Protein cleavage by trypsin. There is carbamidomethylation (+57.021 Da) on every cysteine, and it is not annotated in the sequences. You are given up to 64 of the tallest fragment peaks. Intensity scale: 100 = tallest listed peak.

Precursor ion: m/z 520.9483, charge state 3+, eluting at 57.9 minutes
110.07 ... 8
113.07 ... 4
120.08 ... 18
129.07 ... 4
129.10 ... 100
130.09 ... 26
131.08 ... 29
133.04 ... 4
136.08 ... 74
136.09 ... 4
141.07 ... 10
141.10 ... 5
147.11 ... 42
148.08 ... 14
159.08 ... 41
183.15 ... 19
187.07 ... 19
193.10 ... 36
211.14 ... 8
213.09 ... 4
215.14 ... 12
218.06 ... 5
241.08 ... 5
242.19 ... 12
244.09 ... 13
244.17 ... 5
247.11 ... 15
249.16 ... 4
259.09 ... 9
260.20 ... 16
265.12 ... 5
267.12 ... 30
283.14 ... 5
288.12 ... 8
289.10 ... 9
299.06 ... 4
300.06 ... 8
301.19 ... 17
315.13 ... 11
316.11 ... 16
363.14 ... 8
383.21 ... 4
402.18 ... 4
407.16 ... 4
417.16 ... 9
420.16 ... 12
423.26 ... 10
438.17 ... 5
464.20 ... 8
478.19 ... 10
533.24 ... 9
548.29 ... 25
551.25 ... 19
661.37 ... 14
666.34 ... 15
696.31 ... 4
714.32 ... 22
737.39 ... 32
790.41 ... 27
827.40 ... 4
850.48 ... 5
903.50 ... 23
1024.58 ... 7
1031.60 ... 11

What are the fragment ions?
[(147.11, "y1 +K"), (260.20, "y2 +I"), (548.29, "y5 +GCA"), (661.37, "y6 +I"), (790.41, "y7 +E"), (903.50, "y8 +I"), (1031.60, "y9 +K"), (159.08, "b2 +TG"), (288.12, "b3 +E"), (417.16, "b4 +E"), (129.10, "y1-H2O"), (130.09, "y1-NH3"), (242.19, "y2-H2O"), (141.07, "b2-H2O"), (131.08, "a2"), (289.10, "int GCA"), (316.11, "int GEE"), (402.18, "int IGCA"), (133.04, "immonium C(cam)")]

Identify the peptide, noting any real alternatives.
TGEEIKIEIGCAIK
ID confidence: confident, 99%

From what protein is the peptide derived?
Cell shape-determining protein MreB (mreB, A0A2A6WC03, Helicobacter pylori), residues 215 to 228 (other genes whose proteins hold it: 1).